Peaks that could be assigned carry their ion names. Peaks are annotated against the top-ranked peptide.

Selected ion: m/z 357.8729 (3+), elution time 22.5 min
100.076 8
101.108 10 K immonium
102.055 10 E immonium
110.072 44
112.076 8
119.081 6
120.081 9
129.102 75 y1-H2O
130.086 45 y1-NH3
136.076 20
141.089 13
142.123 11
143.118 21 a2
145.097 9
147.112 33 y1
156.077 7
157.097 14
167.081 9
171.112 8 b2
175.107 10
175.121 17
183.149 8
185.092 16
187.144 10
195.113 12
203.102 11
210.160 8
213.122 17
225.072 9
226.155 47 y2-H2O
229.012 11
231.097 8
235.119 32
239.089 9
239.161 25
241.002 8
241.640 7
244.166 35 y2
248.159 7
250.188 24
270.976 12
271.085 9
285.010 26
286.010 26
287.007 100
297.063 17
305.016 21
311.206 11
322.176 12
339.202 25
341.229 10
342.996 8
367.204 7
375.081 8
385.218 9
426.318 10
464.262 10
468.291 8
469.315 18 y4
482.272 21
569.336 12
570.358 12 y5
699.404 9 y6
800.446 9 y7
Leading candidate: VATTETPKPK (0.99)
Mods: none
Elemental formula: C47H82N12O16
Calculated monoisotopic mass: 1070.5972 Da
Mass error: -0.3 ppm
Backbone bonds with an ion: 7 of 9
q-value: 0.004
Neutral mass: 1070.597 Da
Order taken from the database: V1-A2, P7-K8

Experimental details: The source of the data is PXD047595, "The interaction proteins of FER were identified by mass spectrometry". Biological source: Arabidopsis thaliana. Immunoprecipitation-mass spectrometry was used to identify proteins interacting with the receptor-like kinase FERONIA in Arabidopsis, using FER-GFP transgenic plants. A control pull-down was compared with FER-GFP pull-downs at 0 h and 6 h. Sample details: genotype: FER-GFP transgenic; treatment: FER-GFP pull-down. Protein cleavage by trypsin. MS/MS on Q Exactive Plus, fragmentation by HCD.